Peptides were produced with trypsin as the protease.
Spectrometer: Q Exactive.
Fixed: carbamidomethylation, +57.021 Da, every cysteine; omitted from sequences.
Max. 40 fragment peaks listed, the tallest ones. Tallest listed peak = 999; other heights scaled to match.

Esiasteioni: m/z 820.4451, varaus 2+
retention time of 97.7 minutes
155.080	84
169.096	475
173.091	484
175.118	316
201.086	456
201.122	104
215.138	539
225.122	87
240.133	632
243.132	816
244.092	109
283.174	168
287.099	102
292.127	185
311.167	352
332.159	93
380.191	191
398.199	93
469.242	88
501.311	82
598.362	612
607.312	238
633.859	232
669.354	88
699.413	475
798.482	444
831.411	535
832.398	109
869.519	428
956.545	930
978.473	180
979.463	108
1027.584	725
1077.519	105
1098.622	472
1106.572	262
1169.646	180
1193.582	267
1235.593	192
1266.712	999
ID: ELMPAAASAVTPGVGLR, 0.99
Modifications: none
Matched intensity: 70%
Backbone bonds with an ion: 12 of 16
Neutral mass: 1638.876 Da
Marked peaks: {"155.080": "internal PG", "169.096": "internal PA", "175.118": "y1+", "201.122": "internal VT", "215.138": "a2+", "225.122": "b2-H2O+", "240.133": "internal PAA", "243.132": "b2+", "311.167": "internal PAAA", "398.199": "internal PAAAS", "469.242": "internal PAAASA", "501.311": "y5+", "598.362": "y6+", "633.859": "y14++", "699.413": "y7+", "798.482": "y8+", "869.519": "y9+", "956.545": "y10+", "1027.584": "y11+", "1098.622": "y12+", "1169.646": "y13+", "1266.712": "y14+"}